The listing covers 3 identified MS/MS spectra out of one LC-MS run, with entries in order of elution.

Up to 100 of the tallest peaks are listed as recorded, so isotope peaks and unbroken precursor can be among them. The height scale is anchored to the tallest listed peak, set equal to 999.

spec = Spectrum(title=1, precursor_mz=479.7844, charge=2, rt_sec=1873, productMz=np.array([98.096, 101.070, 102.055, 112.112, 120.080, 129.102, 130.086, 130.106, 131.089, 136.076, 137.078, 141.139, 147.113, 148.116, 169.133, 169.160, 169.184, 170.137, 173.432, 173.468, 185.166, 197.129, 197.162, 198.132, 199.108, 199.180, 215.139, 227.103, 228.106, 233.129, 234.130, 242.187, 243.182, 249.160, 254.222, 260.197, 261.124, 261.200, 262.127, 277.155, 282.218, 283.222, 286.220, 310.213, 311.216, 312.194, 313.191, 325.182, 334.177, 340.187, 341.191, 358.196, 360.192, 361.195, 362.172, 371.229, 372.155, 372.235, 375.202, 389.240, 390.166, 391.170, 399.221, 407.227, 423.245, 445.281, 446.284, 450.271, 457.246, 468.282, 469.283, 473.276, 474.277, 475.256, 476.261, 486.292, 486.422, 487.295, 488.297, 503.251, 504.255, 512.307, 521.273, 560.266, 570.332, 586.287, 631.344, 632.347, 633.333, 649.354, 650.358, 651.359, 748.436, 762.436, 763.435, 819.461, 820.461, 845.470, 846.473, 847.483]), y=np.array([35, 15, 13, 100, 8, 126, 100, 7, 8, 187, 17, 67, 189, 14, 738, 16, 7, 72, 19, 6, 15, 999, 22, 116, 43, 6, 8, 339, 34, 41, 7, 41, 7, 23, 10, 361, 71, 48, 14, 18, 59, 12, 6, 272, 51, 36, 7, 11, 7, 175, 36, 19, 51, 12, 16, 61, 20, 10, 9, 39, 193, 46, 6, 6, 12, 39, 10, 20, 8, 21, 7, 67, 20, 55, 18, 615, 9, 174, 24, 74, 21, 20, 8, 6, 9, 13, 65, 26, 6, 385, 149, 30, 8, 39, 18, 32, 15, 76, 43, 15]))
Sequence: (+26)-IGIYPEIK (0.90)
Explained peaks:
  147.113 y1
  260.197 y2
  389.240 y3
  486.292 y4
  649.354 y5
  325.182 y5(2+)
  762.436 y6
  819.461 y7
  197.129 b2
  310.213 b3
  473.276 b4
  570.332 b5
  129.102 y1-18
  130.086 y1-17
  242.187 y2-18
  371.229 y3-18
  468.282 y4-18
  631.344 y5-18
  112.112 a1
  169.133 a2
  282.218 a3
  445.281 a4
  199.108 PE-28 internal
  227.103 PE internal
  233.129 YP-28 internal
  249.160 IY-28 internal
  261.124 YP internal
  277.155 IY internal
  334.177 GIY internal
  340.187 PEI internal
  372.155 YPE-18 internal
  390.166 YPE internal
  503.251 IYPE internal
  102.055 imm. E
  136.076 imm. Y
  130.106 y1-18 M+1
  131.089 y1-17 M+1
  137.078 imm. Y M+1
  148.116 y1 M+1
  170.137 a2 M+1
  198.132 b2 M+1
  228.106 PE internal M+1
  234.130 YP-28 internal M+1
  261.200 y2 M+1
  262.127 YP internal M+1
  283.222 a3 M+1
  311.216 b3 M+1
  341.191 PEI internal M+1
  372.235 y3-18 M+1
  391.170 YPE internal M+1
  446.284 a4 M+1
  469.283 y4-18 M+1
  474.277 b4 M+1
  487.295 y4 M+1
  488.297 y4 M+2
  504.255 IYPE internal M+1
  632.347 y5-18 M+1
  650.358 y5 M+1
  651.359 y5 M+2
  763.435 y6 M+1
  820.461 y7 M+1

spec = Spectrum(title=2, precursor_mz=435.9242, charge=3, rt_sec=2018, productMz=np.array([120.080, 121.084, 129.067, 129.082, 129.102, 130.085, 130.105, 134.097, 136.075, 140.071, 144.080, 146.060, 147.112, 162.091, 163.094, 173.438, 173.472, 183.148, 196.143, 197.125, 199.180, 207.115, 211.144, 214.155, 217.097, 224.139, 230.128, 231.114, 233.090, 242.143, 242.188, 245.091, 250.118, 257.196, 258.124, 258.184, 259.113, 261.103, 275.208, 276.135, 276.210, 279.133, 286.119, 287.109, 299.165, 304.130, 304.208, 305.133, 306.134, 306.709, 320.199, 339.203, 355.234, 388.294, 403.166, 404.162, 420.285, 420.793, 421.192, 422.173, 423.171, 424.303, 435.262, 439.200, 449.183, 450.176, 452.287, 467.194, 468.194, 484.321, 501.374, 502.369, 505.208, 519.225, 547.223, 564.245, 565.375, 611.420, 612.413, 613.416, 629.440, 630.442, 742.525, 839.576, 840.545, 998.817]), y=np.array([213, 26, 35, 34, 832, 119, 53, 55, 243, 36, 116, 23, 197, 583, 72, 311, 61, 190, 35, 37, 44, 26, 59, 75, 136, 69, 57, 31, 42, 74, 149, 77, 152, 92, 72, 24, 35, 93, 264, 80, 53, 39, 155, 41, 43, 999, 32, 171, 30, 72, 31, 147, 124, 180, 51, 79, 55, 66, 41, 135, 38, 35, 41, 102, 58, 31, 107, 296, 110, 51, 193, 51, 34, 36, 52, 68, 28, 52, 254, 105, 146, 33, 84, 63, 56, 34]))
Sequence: (ac)-FNYPIQLLKK (0.85); none of these (0.15)
Explained peaks:
  147.112 y1
  275.208 y2
  388.294 y3
  501.374 y4
  629.440 y5
  742.525 y6
  839.576 y7
  420.285 y7(2+)
  304.130 b2
  467.194 b3
  564.245 b4
  129.102 y1-18
  130.085 y1-17
  257.196 y2-18
  258.184 y2-17
  612.413 y5-17
  306.709 y5-17(2+)
  286.119 b2-18
  449.183 b3-18
  450.176 b3-17
  547.223 b4-17
  162.091 a1
  276.135 a2
  439.200 a3
  183.148 PI-28 internal
  211.144 PI internal
  242.188 LK internal
  339.203 PIQ internal
  355.234 IQL internal
  452.287 PIQL internal
  565.375 PIQLL internal
  120.080 imm. F
  136.075 imm. Y
  121.084 imm. F M+1
  130.105 y1-18 M+1
  163.094 a1 M+1
  276.210 y2 M+1
  305.133 b2 M+1
  306.134 b2 M+2
  468.194 b3 M+1
  613.416 y5-17 M+1
  630.442 y5 M+1

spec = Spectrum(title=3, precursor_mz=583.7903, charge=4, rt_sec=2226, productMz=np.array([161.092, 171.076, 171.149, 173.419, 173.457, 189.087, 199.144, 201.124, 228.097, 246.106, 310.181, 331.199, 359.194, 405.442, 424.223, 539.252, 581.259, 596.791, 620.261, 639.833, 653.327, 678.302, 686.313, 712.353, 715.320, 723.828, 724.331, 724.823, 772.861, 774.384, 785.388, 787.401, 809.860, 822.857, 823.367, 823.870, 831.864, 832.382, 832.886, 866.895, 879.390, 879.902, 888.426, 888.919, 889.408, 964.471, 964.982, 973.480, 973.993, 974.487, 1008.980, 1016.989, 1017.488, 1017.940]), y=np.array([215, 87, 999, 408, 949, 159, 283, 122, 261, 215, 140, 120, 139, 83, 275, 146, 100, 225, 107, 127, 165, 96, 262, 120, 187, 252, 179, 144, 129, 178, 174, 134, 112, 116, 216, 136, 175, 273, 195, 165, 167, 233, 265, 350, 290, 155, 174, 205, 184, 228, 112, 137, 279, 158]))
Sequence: VVTSGIITDNPGLLEVFDNYK and a calcium ion in place of two protons (+37.947 Da), position not fixed by the fragments (0.90)
Explained peaks:
  310.181 y2
  424.223 y3
  539.252 y4
  686.313 y5
  785.388 y6
  831.864 y14(2+)
  888.426 y15(2+)
  973.480 y17(2+)
  1016.989 y18(2+)
  199.144 b2
  822.857 y14-18(2+)
  823.367 y14-17(2+)
  879.390 y15-18(2+)
  879.902 y15-17(2+)
  964.471 y17-18(2+)
  171.149 a2
  359.194 TSGI internal
  823.870 y14-17(2+) M+1
  1017.488 y18(2+) M+1

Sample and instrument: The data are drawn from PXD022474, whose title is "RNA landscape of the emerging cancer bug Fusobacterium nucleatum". The biological material was derived from Fusobacterium nucleatum subsp. nucleatum ATCC 23726. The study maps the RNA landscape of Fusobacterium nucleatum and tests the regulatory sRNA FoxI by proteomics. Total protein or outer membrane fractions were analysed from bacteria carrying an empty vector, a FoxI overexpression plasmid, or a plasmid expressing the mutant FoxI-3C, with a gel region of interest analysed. Sample conditions: strain: ATCC 23726. Digest: trypsin. MS instrument: Orbitrap Fusion | fragmentation: HCD.